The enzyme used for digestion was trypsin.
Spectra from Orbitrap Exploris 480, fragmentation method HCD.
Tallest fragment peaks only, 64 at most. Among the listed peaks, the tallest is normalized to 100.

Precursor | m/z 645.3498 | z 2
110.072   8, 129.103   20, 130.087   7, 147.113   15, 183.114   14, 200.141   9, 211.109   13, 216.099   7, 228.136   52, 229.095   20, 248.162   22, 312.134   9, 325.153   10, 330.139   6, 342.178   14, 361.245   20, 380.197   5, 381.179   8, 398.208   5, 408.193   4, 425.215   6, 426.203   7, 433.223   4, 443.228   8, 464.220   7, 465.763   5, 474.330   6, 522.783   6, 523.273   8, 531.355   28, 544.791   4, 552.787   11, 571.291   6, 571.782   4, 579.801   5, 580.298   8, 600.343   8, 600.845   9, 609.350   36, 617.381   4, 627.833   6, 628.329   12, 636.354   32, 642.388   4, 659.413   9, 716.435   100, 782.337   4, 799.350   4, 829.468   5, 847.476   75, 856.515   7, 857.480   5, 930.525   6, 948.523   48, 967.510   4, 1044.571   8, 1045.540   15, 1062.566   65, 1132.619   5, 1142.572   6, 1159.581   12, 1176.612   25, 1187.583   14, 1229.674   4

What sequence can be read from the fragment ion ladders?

Precursor m/z 645.3498, charge 2+, neutral mass 1288.685 Da.

Reading the y ions from the C-terminus, with water plus a proton (19.018) as the start:
y1 147.113: +128.095 = K
y2 248.162: +101.049 = T
y3 361.245: +113.083 = L/I
y4 474.330: +113.085 = L/I
y5 531.355: +57.025 = G
y6 659.413: +128.058 = Q
y7 716.435: +57.022 = G
y8 847.476: +131.041 = M
y9 948.523: +101.047 = T
y10 1062.566: +114.043 = N
y11 1176.612: +114.046 = N
The last y ion falls 113.08 short of MH+, which corresponds to L/I

Reading the b ions from the N-terminus, with a proton (1.007) as the start:
b2 228.136: +227.129 = a gap (could be A + R, or L/I + N, or Q + V, in either order)
b3 342.178: +114.042 = N
b4 443.228: +101.050 = T

The peptide that matches is INNTMGQGLLTK, with a calculated mass of 1288.681 Da. Note that the steps do not separate L from I.

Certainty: near certain
Peak annotations:
147.113 y1
248.162 y2
361.245 y3
474.330 y4
531.355 y5
659.413 y6
716.435 y7
847.476 y8
948.523 y9
1062.566 y10
1176.612 y11
228.136 b2
342.178 b3
443.228 b4
129.103 y1-H2O
130.087 y1-NH3
642.388 y6-NH3
829.468 y8-H2O
465.763 y9-H2O++
1045.540 y10-NH3
522.783 y10-H2O++
523.273 y10-NH3++
1159.581 y11-NH3
579.801 y11-H2O++
580.298 y11-NH3++
211.109 b2-NH3
325.153 b3-NH3
425.215 b4-H2O
426.203 b4-NH3
799.350 b8-NH3
200.141 a2
216.099 int. NT
229.095 int. NN